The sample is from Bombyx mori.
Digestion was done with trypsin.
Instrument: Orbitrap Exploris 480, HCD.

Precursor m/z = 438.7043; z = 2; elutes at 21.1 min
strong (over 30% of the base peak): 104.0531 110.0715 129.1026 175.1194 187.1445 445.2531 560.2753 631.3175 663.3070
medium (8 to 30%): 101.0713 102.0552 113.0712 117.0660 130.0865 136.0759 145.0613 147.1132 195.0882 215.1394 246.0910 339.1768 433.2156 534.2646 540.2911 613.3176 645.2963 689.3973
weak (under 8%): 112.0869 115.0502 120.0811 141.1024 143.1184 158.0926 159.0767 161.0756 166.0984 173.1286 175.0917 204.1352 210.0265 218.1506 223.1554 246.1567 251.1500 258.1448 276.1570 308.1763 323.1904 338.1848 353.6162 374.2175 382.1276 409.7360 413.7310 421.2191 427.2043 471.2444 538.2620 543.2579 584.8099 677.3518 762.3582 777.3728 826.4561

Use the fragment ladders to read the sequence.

The precursor, m/z 438.7043 with charge state 2+, has neutral mass 875.394 Da.

From the C-terminus, the y series, with water plus one proton (19.018) as its origin:
y1 175.1194: +156.1016 = R
y2 246.1567: +71.0373 = A
y3 374.2175: +128.0608 = Q
y4 445.2531: +71.0356 = A
y5 560.2753: +115.0222 = D
y6 631.3175: +71.0422 = A
y7 762.3582: +131.0407 = M
MH+ minus the last y ion: 114.04 = possibly N, or G + G

Start at 1.007 (a proton) and follow the b series from the N-terminus:
b? 115.0502: +114.0429 = possibly N, or G + G
b? 246.0910: +131.0408 = M

What the steps support is (114.0429 Da)MADAQAR; they leave the rest open.

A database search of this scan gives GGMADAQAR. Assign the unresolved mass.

The gap of 114.0429 is GG, calculated 114.043.
The peptide's calculated mass is 875.392 Da.

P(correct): 0.99
Labelled peaks: [(101.0713, "Imm-Q"), (104.0531, "Imm-M"), (112.0869, "Imm-R-NH3"), (115.0502, "b2"), (158.0926, "y1-NH3"), (175.1194, "y1"), (246.0910, "b3"), (246.1567, "y2"), (374.2175, "y3"), (445.2531, "y4"), (543.2579, "y5-NH3"), (560.2753, "y5"), (631.3175, "y6"), (762.3582, "y7")]